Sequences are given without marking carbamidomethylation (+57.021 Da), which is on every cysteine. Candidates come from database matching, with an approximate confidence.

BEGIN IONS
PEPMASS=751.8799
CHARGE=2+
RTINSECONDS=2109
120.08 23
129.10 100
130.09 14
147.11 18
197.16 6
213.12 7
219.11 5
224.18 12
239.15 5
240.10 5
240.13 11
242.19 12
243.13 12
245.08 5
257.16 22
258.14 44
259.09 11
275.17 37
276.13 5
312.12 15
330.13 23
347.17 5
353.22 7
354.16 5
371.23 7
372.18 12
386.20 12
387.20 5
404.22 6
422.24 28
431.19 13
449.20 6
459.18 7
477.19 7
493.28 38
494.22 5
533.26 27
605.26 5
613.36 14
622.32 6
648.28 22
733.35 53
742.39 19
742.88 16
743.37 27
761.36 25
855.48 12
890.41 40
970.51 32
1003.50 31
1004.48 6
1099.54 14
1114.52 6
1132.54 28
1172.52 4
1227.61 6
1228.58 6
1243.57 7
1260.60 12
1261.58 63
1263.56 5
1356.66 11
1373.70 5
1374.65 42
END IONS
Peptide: KLEELELDEQ[+0.9840]QK, 99%
Mods: deamidation on Q10 | Backbone bonds with an ion: 11 of 11
Labelled peaks:
147.11	y1
275.17	y2
404.22	y3
533.26	y4
648.28	y5
761.36	y6
890.41	y7
1003.50	y8
1132.54	y9
1261.58	y10
1374.65	y11
242.19	b2
371.23	b3
613.36	b5
742.39	b6
855.48	b7
970.51	b8
1099.54	b9
1228.58	b10
1356.66	b11
129.10	y1-H2O
130.09	y1-NH3
257.16	y2-H2O
258.14	y2-NH3
386.20	y3-H2O
372.18	y6-H2O^2
1114.52	y9-H2O
1243.57	y10-H2O
224.18	b2-H2O
353.22	b3-H2O
742.88	p-H2O^2
743.37	p-NH3^2
243.13	int LE
245.08	int DE
259.09	int EE

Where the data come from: The sample analysed here came from Homo sapiens. Proteins were subjected to digestion with trypsin. Fragmentation method: HCD.